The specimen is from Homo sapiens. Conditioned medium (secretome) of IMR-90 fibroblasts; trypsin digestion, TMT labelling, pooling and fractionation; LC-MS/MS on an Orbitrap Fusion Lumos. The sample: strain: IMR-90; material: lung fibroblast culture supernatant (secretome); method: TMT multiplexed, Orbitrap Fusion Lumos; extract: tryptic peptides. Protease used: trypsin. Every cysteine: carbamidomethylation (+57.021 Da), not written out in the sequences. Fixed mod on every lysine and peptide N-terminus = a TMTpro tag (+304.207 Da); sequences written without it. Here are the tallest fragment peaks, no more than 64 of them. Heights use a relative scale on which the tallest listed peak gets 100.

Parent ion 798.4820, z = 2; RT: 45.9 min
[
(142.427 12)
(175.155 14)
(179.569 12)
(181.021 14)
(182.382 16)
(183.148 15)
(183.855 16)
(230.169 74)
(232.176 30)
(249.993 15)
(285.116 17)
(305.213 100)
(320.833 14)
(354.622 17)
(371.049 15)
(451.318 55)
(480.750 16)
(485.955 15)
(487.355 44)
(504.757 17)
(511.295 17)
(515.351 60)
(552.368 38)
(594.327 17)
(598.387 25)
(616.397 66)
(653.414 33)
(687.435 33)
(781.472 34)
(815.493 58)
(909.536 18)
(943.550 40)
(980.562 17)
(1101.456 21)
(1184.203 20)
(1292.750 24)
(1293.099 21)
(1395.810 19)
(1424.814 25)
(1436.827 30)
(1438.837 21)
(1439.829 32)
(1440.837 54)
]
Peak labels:
* 451.318 = y1 +K
* 552.368 = y2 +T
* 653.414 = y3 +T
* 781.472 = y4 +Q
* 909.536 = y5 +Q
* 980.562 = y6 +A
* 515.351 = b2 +PL
* 616.397 = b3 +T
* 687.435 = b4 +A
* 815.493 = b5 +Q
* 943.550 = b6 +Q
* 598.387 = b3-H2O
* 487.355 = a2
* 305.213 = whole tag
Possible peptides:
1. PLTAQQTTK - 99%
Chemical formula: C58[13C]14H124N14[15N]4O21
Theoretical neutral mass: 1594.9540 Da
Explained intensity: 50%
Protein's organism: Homo sapiens